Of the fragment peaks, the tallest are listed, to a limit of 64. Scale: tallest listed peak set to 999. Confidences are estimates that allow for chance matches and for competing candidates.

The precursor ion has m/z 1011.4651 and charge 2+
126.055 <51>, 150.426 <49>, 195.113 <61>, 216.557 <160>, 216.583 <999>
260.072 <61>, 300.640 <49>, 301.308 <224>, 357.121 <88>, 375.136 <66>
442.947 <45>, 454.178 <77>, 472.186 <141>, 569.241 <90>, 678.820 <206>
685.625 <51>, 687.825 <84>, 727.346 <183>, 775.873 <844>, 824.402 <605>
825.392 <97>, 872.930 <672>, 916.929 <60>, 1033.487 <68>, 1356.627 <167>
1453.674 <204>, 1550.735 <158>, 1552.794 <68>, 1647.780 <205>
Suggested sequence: SCSPPPPPPEPTSEGRDSGK (90%)
Modified residues: none
Theoretical neutral mass: 2020.9160 Da
Intensity explained: 67%
Bonds covered: 6 of 19
From protein: Breast carcinoma-amplified sequence 1 homolog (Bcas1, Q80YN3)
Position in protein: 388-407
Observed mass: 2020.916 Da
Peak annotations: 195.113 = PP internal, 260.072 = b3-H2O, 357.121 = b4-H2O, 375.136 = b4, 454.178 = b5-H2O, 472.186 = b5, 569.241 = b6, 678.820 = y13 2+, 727.346 = y14 2+, 775.873 = y15 2+, 824.402 = y16 2+, 872.930 = y17 2+, 1033.487 = y10, 1356.627 = y13, 1453.674 = y14, 1550.735 = y15, 1647.780 = y16

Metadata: organism=Mus musculus. Sample conditions: strain: C57BL/10J; extract: SDS lysate, MED FASP LysC and trypsin digest. Cleaved with trypsin. Run on Q Exactive HF, fragmented with HCD.